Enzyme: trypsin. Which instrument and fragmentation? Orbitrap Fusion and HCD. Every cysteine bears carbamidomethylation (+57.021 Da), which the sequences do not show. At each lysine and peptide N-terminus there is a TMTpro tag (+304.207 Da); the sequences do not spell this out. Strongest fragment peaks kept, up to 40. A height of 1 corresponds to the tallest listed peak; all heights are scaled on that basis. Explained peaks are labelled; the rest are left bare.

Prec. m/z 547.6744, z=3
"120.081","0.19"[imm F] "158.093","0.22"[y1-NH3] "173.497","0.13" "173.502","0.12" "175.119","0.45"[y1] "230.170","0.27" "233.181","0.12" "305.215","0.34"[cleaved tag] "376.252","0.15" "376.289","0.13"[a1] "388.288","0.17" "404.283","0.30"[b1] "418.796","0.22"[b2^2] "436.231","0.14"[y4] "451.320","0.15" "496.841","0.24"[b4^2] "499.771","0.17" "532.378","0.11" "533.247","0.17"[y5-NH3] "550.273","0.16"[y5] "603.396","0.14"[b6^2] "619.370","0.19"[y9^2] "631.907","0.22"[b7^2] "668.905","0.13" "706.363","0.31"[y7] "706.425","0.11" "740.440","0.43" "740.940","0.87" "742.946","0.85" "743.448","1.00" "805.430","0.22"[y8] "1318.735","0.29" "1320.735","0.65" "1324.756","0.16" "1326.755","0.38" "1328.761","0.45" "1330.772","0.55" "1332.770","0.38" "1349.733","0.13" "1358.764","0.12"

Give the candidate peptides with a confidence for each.
VKVGVNGFGR [very high]